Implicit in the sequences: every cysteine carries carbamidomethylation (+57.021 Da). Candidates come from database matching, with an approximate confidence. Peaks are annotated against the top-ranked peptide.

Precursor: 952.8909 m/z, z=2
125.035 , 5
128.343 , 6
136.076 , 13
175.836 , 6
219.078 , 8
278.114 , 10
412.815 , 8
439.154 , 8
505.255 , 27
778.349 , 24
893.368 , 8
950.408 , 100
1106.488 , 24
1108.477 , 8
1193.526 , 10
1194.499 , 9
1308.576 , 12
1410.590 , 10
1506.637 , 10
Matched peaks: 136.076: immonium Y, 219.078: b2, 278.114: int YN, 505.255: y4, 778.349: y7, 893.368: y8, 950.408: y9, 1106.488: y11, 1193.526: y12, 1506.637: y15-NH3
Top hit: SMYNTDSGVGDSADAVCR
P(correct): 90%
PTMs: only the fixed ones | Elemental formula: C74H117N23O32S2 | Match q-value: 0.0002 | Organism: Trichoplusia ni | Neutral mass: 1903.767 Da

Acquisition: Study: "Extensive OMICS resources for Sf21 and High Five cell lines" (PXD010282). Species in the dataset: Spodoptera frugiperda and Trichoplusia ni. Proteolytic enzyme: trypsin. Processing: isotope clusters collapsed and converted to charge 1; other peaks left as measured.